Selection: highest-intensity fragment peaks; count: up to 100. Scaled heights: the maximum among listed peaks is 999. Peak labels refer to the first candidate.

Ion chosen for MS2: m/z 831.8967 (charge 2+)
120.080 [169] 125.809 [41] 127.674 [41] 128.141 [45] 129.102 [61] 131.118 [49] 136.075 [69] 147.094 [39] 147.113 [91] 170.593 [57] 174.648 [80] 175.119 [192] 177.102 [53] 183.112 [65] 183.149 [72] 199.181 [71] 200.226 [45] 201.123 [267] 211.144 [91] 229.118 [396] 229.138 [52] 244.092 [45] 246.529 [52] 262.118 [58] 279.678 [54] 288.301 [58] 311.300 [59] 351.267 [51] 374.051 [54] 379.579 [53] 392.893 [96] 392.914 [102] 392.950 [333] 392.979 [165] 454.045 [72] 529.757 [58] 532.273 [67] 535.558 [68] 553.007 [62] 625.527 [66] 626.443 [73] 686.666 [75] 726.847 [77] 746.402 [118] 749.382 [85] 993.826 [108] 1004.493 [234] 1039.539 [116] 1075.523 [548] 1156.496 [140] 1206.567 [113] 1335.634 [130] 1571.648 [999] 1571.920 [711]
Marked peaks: [(1075.523, "y9"), (229.118, "b2"), (201.123, "a2"), (1004.493, "y8"), (175.119, "y1"), (746.402, "y6"), (1206.567, "y10"), (532.273, "y4"), (529.757, "y9-NH3(2+)")]
Plausible peptides:
  EVVEMAEELTVEER (very high, 99%)
Modified residues: none
Chemical formula: C69H115N17O28S
Calculated monoisotopic mass: 1661.7818 Da
Explained intensity: 28%
Bond coverage: 7 of 13
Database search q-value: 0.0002
Source protein: 14-3-3 epsilon (Q9U491)
Position in protein: 29-42
Observed mass: 1661.779 Da

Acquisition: Sample from Schistosoma mansoni. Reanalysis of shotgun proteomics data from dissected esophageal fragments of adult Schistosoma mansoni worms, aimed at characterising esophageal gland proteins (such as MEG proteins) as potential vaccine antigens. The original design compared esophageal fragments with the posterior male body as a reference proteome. Recorded for this sample: material: esophageal fragment of adult worm; time: adult, 45 days after mouse infection. Proteolysis: trypsin. The instrument used was Q Exactive HF.